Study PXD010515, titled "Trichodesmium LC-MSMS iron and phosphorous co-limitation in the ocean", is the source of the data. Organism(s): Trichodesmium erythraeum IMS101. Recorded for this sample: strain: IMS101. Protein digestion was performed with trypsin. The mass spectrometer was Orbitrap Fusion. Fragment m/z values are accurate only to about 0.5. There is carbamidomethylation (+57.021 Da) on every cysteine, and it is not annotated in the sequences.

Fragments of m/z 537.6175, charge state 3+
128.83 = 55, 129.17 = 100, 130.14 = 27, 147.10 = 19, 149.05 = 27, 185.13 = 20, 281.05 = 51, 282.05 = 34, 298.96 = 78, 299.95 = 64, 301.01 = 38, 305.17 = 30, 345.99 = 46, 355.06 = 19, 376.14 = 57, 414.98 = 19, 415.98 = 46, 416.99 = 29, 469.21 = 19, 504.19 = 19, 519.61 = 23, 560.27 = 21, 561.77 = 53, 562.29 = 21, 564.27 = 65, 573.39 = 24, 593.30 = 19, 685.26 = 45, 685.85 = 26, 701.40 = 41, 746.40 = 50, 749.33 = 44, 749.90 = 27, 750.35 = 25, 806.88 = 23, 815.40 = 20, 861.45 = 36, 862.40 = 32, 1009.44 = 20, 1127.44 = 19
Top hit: IKLEHEN[Deamidated]GEAIASAK [secure, 99%]
Mods: deamidation on N7 | Mass error: -0.3 ppm | Backbone bonds with an ion: 10 of 14 | Protein match: Glycosyl transferase, group 1 (Tery_2168, Q113C3) | Taxon: Trichodesmium erythraeum | Precursor neutral mass: 1609.831 Da
Ion assignments:
147.10,y1
305.17,y3
376.14,y4
560.27,y6
746.40,y8
861.45,y9
1127.44,y11
564.27,y11(2+)
685.26,y13(2+)
749.33,y14(2+)
561.77,b10(2+)
129.17,y1-H2O
593.30,a5